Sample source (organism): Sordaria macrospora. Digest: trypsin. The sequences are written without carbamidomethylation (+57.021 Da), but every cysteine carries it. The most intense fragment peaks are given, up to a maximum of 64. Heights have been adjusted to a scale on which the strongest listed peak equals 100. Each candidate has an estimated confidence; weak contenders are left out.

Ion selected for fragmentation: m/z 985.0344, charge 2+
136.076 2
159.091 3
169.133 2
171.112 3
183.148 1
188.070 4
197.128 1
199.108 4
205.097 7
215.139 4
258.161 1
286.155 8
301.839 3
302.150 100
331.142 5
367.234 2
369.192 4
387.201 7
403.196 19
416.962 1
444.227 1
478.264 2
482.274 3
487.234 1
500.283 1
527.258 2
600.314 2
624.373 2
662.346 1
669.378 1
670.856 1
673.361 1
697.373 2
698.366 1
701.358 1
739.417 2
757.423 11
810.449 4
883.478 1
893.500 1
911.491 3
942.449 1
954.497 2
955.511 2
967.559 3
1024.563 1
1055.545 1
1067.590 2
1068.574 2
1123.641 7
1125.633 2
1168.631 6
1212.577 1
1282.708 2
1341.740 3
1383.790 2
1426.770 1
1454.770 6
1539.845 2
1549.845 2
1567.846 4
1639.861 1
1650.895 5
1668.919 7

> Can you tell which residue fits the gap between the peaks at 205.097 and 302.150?
Gap: 97.053 | Match: proline (P) | Residue mass: 97.053

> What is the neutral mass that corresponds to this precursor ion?
Result 1968.054 Da; calc: (m/z − 1.00728) × 2.

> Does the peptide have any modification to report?
None.

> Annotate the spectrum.
205.097 y1 +W | 302.150 y2 +P | 403.196 y3 +T | 286.155 b2 +VW | 387.201 b3 +T | 500.283 b4 +I | 757.423 b6 +KE | 967.559 b8 +PI | 1123.641 b10 +GV | 670.856 b12^2 +CG | 369.192 b3-18 | 482.274 b4-18 | 739.417 b6-18 | 662.346 b12-17^2 | 1549.845 b14-17 | 1650.895 b15-17 | 258.161 a2 | 171.112 int. IG | 197.128 int. TI-18 | 199.108 int. TP | 215.139 int. TI | 331.142 int. CGL | 367.234 int. PIGV | 444.227 int. CGLI | 159.091 imm. W

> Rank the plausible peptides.
VWTIKEPIGVCGLITPW
Reliability: 99%
Lower-ranked matches: none

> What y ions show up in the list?
y1, y2 and y3.

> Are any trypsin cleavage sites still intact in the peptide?
Missed sites: 1, after K5.